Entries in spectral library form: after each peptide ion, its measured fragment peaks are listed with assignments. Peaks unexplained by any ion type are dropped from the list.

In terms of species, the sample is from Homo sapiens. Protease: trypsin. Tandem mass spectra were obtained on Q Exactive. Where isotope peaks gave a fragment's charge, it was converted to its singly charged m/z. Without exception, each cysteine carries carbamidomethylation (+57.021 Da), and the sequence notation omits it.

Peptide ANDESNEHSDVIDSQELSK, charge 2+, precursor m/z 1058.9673
147.112 27 [y(1)], 186.087 10 [b(2)],
202.082 8 [internal SN], 216.098 11 [internal SQ],
216.134 21 [y(2)-18], 234.144 100 [y(2)],
245.077 8 [internal DE], 284.090 5 [b(3)-17],
301.114 25 [b(3)], 331.124 6 [internal ESN],
345.140 10 [internal SQE], 347.228 48 [y(3)],
430.158 6 [b(4)], 460.168 9 [internal ESNE],
476.271 24 [y(4)], 604.325 6 [y(5)],
691.359 67 [y(6)], 806.388 49 [y(7)],
880.310 8 [b(8)-17], 897.331 31 [b(8)],
919.468 37 [y(8)], 984.358 11 [b(9)],
1018.539 9 [y(9)], 1050.456 6 [precursor-17^2+],
1099.396 20 [b(10)], 1133.567 9 [y(10)],
1198.458 43 [b(11)], 1220.592 42 [y(11)],
1311.551 31 [b(12)], 1357.662 30 [y(12)],
1426.563 29 [b(13)], 1770.700 12 [b(16)]
Reliability: confident